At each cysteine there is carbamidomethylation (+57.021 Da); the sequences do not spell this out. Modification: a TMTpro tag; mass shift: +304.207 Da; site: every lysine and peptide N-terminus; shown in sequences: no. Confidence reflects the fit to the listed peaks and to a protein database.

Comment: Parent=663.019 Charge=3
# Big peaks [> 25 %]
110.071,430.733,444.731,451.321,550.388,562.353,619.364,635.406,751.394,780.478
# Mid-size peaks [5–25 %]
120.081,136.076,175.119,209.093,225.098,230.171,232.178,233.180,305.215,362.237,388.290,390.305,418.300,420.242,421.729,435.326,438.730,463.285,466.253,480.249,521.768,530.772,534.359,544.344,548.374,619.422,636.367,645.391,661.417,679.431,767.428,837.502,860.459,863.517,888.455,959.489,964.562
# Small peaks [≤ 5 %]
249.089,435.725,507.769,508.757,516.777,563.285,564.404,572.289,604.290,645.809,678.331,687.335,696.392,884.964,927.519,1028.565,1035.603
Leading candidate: LW[Dioxidation]DHATM[Oxidation]TEVK - high
Mods: dioxidation on W2 and oxidation on M7
Theoretical neutral mass: 1986.0378 Da
Backbone bonds with an ion: 10 of 10
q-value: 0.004
Protein: Serine-threonine kinase receptor-associated protein (STRAP, Q9Y3F4)
Position in protein: 168-178
Protein's organism: Homo sapiens
Order not fixed by the main ion series: none
Peaks accounted for: 110.071: imm H | 249.089: int TM[Oxidation] | 305.215: cleaved tag | 390.305: a1 | 418.300: b1 | 435.725: b4-H2O++ | 444.731: b4++ | 451.321: y1 | 480.249: b5++ | 521.768: b6-H2O++ | 530.772: b6++ | 550.388: y2 | 604.290: b7++ | 636.367: b2 | 645.809: b8-H2O++ | 661.417: y3-H2O | 679.431: y3 | 751.394: b3 | 780.478: y4 | 860.459: a4 | 863.517: y5-CH4SO | 888.455: b4 | 927.519: y5 | 959.489: b5 | 964.562: y6-CH4SO | 1028.565: y6 | 1035.603: y7-CH4SO

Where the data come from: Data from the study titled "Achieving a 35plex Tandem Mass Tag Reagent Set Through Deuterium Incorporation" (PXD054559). Taxon: Homo sapiens. Sample conditions: material: cells. The enzyme used for digestion was trypsin. Precursor fragmentation: HCD.